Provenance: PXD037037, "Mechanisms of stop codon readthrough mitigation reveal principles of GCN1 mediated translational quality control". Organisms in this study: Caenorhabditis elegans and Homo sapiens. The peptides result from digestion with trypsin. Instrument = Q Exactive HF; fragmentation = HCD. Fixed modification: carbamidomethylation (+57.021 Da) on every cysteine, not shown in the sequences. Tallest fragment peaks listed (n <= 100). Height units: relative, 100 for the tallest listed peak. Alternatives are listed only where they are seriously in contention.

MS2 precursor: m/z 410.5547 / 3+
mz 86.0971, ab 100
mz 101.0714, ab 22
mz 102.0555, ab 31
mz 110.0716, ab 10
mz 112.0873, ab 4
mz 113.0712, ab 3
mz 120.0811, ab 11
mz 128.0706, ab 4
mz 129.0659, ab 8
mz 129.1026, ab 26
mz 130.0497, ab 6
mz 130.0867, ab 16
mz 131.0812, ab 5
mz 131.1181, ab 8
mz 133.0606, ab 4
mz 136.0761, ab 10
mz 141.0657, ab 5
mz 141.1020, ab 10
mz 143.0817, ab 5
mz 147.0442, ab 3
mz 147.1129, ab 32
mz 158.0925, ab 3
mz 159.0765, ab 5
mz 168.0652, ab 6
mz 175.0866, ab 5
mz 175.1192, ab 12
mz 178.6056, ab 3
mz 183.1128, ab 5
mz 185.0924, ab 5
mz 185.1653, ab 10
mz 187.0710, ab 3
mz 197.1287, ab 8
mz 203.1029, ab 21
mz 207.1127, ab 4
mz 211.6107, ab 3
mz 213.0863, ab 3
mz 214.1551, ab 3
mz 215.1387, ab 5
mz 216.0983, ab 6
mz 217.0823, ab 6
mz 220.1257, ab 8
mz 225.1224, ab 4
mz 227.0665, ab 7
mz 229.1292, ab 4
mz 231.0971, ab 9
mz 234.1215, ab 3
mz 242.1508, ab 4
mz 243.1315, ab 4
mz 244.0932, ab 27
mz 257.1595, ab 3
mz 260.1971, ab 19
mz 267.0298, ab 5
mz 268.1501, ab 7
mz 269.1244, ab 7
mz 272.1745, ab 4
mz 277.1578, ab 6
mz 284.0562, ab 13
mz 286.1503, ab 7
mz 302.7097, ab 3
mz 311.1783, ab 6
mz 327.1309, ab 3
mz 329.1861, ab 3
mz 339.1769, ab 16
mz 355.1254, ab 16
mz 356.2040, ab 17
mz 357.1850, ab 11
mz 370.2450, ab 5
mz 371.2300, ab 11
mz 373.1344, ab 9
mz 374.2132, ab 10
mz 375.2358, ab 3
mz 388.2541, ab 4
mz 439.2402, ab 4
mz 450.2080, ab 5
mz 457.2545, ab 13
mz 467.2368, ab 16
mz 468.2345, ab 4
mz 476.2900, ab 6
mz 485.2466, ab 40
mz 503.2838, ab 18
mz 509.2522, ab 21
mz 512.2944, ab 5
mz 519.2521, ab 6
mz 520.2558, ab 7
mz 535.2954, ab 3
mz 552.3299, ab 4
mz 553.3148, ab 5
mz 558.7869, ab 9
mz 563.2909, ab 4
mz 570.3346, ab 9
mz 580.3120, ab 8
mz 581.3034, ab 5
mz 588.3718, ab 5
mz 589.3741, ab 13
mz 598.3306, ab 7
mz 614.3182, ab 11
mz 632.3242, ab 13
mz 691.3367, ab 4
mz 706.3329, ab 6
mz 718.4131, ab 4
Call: ERAQLEDQIK (99%)
Modified residues: none | Chemical formula: C51H88N16O19 | Calculated mass: 1228.6412 Da | Mass error: +0.9 ppm | Backbone bonds with an ion: 8 of 9 | Order not shown by the fragments: E1-R2
Peak identities: 147.1129 = y1 | 260.1971 = y2 | 388.2541 = y3 | 503.2838 = y4 | 632.3242 = y5 | 286.1503 = b2 | 357.1850 = b3 | 485.2466 = b4 | 598.3306 = b5 | 129.1026 = y1-H2O | 130.0867 = y1-NH3 | 370.2450 = y3-H2O | 371.2300 = y3-NH3 | 614.3182 = y5-H2O | 269.1244 = b2-NH3 | 339.1769 = b3-H2O | 467.2368 = b4-H2O | 234.1215 = b4-H2O 2+ | 581.3034 = b5-NH3 | 102.0555 = a1 | 457.2545 = a4 | 570.3346 = a5 | 355.1254 = EDQ-H2O internal | 356.2040 = RAQ internal | 373.1344 = EDQ internal | 86.0971 = imm(L/I) | 101.0714 = imm(Q) | 112.0873 = imm(R-NH3)